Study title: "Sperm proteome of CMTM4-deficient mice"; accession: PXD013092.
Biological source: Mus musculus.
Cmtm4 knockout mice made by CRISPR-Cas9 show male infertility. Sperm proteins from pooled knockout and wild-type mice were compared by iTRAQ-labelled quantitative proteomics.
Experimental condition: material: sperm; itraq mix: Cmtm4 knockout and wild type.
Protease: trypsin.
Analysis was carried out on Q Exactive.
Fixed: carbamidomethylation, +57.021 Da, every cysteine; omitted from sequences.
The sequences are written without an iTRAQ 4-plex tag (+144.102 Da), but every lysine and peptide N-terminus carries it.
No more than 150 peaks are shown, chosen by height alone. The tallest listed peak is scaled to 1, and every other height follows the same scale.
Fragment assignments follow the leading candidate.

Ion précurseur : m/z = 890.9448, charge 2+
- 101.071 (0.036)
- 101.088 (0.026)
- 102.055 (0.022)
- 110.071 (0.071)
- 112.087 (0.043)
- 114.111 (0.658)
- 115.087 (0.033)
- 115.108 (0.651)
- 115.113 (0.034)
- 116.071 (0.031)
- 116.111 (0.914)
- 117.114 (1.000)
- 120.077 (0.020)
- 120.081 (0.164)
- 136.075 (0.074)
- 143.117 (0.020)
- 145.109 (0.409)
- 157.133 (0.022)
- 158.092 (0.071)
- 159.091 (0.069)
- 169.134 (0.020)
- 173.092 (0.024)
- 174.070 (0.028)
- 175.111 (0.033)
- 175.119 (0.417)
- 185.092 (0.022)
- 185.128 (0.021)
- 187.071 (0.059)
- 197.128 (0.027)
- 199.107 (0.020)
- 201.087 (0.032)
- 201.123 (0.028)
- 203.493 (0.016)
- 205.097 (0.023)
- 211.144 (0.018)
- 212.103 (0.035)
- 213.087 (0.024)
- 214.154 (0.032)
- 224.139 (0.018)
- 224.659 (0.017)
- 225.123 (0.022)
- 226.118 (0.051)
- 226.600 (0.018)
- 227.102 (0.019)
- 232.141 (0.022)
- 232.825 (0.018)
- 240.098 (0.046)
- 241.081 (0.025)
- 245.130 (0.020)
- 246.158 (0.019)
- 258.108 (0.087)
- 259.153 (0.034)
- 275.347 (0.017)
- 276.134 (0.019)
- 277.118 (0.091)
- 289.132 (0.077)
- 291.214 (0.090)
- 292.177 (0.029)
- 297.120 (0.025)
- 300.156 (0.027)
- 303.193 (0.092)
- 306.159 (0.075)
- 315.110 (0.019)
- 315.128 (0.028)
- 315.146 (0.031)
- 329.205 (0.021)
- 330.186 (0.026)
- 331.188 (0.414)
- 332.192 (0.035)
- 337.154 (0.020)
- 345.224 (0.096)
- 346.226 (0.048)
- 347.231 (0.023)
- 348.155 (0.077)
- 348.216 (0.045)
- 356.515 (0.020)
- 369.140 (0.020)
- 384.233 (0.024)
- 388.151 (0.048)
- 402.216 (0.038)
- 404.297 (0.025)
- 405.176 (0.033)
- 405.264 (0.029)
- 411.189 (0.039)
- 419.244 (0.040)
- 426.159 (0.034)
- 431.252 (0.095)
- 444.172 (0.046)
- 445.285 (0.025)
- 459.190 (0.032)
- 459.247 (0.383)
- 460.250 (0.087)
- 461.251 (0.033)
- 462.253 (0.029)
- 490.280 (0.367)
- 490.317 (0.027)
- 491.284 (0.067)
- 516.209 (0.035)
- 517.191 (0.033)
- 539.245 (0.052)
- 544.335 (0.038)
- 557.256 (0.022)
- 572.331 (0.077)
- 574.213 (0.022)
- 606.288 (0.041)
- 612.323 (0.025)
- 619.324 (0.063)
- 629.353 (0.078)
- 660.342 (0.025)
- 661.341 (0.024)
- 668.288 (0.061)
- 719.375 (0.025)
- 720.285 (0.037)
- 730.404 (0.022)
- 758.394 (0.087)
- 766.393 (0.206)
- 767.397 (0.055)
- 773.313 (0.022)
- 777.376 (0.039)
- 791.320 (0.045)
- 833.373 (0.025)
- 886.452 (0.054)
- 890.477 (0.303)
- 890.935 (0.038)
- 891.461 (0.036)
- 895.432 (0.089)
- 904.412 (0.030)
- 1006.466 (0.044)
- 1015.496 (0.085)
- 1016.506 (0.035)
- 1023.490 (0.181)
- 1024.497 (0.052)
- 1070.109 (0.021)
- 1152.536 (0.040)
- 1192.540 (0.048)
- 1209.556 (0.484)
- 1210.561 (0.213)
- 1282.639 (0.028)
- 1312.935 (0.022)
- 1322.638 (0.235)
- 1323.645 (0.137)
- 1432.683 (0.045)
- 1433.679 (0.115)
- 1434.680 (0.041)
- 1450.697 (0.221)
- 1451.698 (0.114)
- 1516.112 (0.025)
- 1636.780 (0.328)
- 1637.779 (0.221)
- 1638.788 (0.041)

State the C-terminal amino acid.
Arginine, written R.

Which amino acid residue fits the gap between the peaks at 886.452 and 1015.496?
A residue mass of 129.043, that of glutamate (E), matches the observed gap of 129.044.

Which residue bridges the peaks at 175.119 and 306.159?
The observed gap, 131.040, agrees with the residue mass of methionine (M), 131.040.

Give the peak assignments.
y1 (175.119), y2 (306.159), y3 (419.244), y4 (490.280), y5 (619.324), y6 (766.393), y7 (895.432), y8 (1023.490), y9 (1152.536), y10 (1209.556), y11 (1322.638), y12 (1450.697), b1 (331.188), b2 (459.247), b3 (572.331), b4 (629.353), b5 (758.394), b6 (886.452), b7 (1015.496), y1-NH3 (158.092), y2-NH3 (289.132), y3-NH3 (402.216), y8-NH3 (1006.466), y10-NH3 (1192.540), y12-H2O (1432.683), y12-NH3 (1433.679), b4-NH3 (612.323), a1 (303.193), a2 (431.252), a3 (544.335), a5 (730.404), int(AL-CO) (157.133), int(EA-CO) (173.092), int(AL) (185.128), int(GE) (187.071), int(EA) (201.087), int(EQ-H2O) (240.098), int(LM) (245.130), int(EQ) (258.108), int(EF) (277.118), int(GEQ-H2O) (297.120), int(IGE) (300.156), int(GEQ) (315.128), int(FEA) (348.155), int(QEF) (405.176), int(GEQE) (444.172), immonium Q (101.071), immonium E (102.055), immonium R-NH3 (112.087), immonium F (120.081), immonium W (159.091), whole tag (145.109), reporter (114.111), reporter (115.108), reporter (115.113), reporter (116.111), reporter (117.114), b1 M+1 (332.192), b2 M+1 (460.250), b2 M+2 (461.251), y4 M+1 (491.284), y6 M+1 (767.397), b7 M+1 (1016.506), y8 M+1 (1024.497), y10 M+1 (1210.561), y11 M+1 (1323.645), y12-NH3 M+1 (1434.680), y12 M+1 (1451.698)

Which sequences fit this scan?
WQIGEQEFEALMR (99%)

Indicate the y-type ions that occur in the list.
y1, y2, y3, y4, y5, y6, y7, y8, y9, y10, y11 and y12.

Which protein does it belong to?
Alpha-adducin (Add1, Q9QYC0), residues 370 to 382.

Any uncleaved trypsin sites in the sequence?
Missed cleavages: none.

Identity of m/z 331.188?
Ion: b1. m/z: 331.188. Corresponds to the first residue (W), charge 1+.